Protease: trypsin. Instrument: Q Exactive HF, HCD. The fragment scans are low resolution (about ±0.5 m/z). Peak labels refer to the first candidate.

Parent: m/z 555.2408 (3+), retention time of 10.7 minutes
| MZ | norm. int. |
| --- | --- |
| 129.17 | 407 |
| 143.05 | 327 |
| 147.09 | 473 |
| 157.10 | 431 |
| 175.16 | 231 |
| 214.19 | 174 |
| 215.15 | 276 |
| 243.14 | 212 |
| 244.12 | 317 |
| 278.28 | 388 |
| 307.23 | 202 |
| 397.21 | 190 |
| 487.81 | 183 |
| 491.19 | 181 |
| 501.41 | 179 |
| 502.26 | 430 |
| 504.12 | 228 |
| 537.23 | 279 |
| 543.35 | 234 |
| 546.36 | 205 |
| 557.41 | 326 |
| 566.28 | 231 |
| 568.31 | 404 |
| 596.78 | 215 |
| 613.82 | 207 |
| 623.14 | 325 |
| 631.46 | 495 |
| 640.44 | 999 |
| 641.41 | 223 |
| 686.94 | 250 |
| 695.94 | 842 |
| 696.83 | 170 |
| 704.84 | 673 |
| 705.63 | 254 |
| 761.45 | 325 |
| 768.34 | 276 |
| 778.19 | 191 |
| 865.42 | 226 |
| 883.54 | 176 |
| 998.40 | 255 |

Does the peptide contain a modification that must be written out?
None.

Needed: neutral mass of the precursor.
Applying (m/z − 1.00728) × 3 yields 1662.701 Da.

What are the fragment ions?
y1 147.09
y2 278.28
y4 502.26
y6 768.34
y8 998.40
y9²⁺ 568.31
y10²⁺ 596.78
y11²⁺ 640.44
y12²⁺ 704.84
y13²⁺ 761.45
b2 143.05
y3-H2O 397.21
y8-NH3²⁺ or y8-H2O²⁺ 491.19
y5 or y11-H2O²⁺ 631.46

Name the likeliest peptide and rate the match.
AAIESGHDDHESHMK [very high]

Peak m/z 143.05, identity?
m/z 143.05 is identified as b2, representing the first 2 residues (AA), charge 1+.

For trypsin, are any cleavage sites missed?
No missed sites.